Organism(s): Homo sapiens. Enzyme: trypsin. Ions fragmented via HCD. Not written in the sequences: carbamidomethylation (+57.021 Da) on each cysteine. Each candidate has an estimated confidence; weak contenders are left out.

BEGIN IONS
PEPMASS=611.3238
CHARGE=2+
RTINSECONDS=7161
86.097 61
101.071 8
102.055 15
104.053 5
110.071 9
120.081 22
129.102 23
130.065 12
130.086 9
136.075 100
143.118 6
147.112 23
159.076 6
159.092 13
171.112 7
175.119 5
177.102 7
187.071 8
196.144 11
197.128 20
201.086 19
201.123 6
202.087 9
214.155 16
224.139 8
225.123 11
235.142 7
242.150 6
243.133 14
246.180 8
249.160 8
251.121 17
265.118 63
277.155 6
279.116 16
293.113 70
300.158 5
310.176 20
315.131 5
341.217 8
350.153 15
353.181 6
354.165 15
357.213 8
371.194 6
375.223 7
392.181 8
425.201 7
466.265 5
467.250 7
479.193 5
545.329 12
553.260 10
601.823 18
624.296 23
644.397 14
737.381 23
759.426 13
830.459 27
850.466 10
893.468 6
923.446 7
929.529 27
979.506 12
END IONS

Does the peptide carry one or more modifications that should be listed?
No reportable modification.

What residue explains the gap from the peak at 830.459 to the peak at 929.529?
Measured gap 99.070 versus residue mass 99.068: a match to valine (V).

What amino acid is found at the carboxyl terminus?
K, lysine.

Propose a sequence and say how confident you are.
YEVADVGIEVK (high, 99%)

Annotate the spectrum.
imm(L/I) (86.097); imm(E) (102.055); y1-H2O (129.102); y1-NH3 (130.086); imm(Y) (136.075); internal VA-CO (143.118); y1 (147.112); internal AD-CO (159.076); internal VA (171.112); internal AD (187.071); internal IE-H2O (225.123); internal IE (243.133); y2 (246.180); a2 (265.118); b2 (293.113); internal EVA (300.158); y3-H2O (357.213); y3 (375.223); b3 (392.181); y5 (545.329); y6 (644.397); y7 (759.426); y8 (830.459); y9 (929.529)

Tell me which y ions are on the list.
y1, y2, y3, y5, y6, y7, y8 and y9.